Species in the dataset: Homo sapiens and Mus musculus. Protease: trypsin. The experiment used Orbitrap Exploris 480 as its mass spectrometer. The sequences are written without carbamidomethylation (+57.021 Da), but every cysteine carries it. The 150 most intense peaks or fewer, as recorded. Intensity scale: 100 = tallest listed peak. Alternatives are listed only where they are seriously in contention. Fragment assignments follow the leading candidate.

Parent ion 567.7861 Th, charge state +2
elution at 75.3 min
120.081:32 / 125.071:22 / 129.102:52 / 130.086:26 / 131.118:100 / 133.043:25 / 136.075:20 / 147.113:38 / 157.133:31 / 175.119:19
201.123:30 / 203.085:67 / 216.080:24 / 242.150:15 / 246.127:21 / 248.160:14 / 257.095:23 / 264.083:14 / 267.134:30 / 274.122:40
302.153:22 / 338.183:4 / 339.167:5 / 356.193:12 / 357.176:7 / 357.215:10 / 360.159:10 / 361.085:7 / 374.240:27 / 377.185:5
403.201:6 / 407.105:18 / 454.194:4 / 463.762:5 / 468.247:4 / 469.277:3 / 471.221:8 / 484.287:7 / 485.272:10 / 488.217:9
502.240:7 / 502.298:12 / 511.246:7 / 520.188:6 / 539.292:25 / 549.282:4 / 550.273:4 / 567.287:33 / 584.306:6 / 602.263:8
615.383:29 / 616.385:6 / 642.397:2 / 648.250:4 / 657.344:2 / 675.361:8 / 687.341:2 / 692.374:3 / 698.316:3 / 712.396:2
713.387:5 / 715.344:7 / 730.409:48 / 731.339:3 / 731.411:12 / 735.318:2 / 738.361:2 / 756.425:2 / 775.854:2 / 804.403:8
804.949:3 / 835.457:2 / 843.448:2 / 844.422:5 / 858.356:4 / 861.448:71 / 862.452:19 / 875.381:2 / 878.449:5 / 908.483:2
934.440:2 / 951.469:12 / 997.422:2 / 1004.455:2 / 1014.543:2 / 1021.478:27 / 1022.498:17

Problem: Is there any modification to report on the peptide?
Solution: No.

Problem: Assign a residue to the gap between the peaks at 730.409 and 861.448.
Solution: The two peaks differ by 131.039; this matches methionine (M), residue mass 131.040.

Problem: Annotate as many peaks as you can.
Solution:
147.11 → y1 +K
374.24 → y3 +NL
502.30 → y4 +Q
615.38 → y5 +L
730.41 → y6 +D
861.45 → y7 +M
1021.48 → y8 +C
511.25 → y8^2
274.12 → b2 +LC
520.19 → b4 +MD
875.38 → b7 +LQN
129.10 → y1-H2O
130.09 → y1-NH3
357.22 → y3-NH3
484.29 → y4-H2O
485.27 → y4-NH3
712.40 → y6-H2O
713.39 → y6-NH3
844.42 → y7-NH3
1004.46 → y8-NH3
502.24 → y8-H2O^2
858.36 → b7-NH3
246.13 → a2
356.19 → internal LQN
357.18 → internal DLQ
360.16 → internal MDL
407.11 → internal CMD
469.28 → internal LQNL
471.22 → internal DLQN
488.22 → internal MDLQ
133.04 → imm C(cam)
616.39 → y5+i
731.41 → y6+i
862.45 → y7+i

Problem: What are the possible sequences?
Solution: LCMDLQNLK
ID confidence: high
Other contenders: none in contention